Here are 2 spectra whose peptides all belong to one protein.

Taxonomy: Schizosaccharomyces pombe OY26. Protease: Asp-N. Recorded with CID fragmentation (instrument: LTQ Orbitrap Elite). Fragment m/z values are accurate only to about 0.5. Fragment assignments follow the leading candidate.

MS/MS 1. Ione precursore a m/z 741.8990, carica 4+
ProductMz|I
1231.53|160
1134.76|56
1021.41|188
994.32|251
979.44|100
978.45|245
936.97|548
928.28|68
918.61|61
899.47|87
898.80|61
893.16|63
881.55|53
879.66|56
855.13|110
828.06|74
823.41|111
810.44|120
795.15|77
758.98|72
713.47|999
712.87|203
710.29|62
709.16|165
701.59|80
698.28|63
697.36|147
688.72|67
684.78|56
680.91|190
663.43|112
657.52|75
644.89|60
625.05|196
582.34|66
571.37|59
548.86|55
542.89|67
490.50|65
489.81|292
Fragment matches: 582.34 (y5), 810.44 (y7 +ID), 881.55 (y8 +A), 978.45 (y9 +P), 489.81 (y9(2+)), 855.13 (y15(2+)), 758.98 (b14(2+)), 823.41 (b15(2+) +K), 936.97 (b17(2+) +NL), 994.32 (b18(2+) +D), 899.47 (b25(3+)), 697.36 (y6 or b6), 979.44 (y9 M+1)
Possible sequences:
  DPSLRKMGTGNVFIKNLDPAIDNKALH (0.99)

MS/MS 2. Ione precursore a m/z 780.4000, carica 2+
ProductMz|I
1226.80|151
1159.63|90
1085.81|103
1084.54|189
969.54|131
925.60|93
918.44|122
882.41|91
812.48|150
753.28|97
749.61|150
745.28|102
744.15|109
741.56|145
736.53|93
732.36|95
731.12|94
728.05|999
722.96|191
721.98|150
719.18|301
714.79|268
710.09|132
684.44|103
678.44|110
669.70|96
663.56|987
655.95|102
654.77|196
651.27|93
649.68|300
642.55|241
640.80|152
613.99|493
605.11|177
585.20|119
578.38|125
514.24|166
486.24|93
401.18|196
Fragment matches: 918.44 (y9), 1159.63 (y11 +LK), 401.18 (b4), 514.24 (b5 +L), 969.54 (b9), 1084.54 (b10 +D), 578.38 (b11(2+) +A), 613.99 (b12(2+) +A), 663.56 (b13(2+) +V), 728.05 (b14(2+) +E), 486.24 (a5)
Possible sequences:
  PSTDLKKQADAAVES (0.99)

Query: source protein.
Polyadenylate-binding protein, cytoplasmic and nuclear (pab1, P31209).

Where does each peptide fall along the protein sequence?
PSTDLKKQADAAVES (2-16), DPSLRKMGTGNVFIKNLDPAIDNKALH (159-185).

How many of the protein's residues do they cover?
Sequence coverage: 42/653 residues, 6%.